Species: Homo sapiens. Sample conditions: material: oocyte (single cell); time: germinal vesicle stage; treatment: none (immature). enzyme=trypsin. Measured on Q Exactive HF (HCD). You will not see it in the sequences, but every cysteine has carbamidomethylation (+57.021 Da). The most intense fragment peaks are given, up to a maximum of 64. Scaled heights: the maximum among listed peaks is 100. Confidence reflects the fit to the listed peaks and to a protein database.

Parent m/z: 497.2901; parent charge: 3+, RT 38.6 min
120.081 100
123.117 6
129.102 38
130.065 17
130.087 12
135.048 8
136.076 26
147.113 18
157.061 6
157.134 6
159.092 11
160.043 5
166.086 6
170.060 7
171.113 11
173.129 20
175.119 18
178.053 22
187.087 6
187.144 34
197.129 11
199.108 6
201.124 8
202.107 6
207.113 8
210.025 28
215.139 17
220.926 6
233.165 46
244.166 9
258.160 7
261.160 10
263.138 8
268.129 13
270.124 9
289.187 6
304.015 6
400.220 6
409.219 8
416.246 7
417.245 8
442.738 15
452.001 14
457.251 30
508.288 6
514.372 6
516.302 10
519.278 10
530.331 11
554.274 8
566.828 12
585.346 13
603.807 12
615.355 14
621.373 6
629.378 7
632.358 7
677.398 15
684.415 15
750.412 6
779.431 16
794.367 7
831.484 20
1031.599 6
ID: FIPTSIFVKPQGR
Conf.: confident, 99%
Other contenders: -
Modified residues: none
Calculated monoisotopic mass: 1488.8453 Da
Mass error: +2.1 ppm
Bond coverage: 8 of 12
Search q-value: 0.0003
Residues whose order the peaks leave open: F1-I2, S5-I6, P10-G12
Annotation:
ion	m/z
imm(F)	120.081
y1	175.119
a2	233.165
b2	261.160
y7²⁺	416.246
y4	457.251
y9²⁺	516.302
y10²⁺	566.828
y5	585.346
y11²⁺	615.355
y6	684.415
y7	831.484
y9	1031.599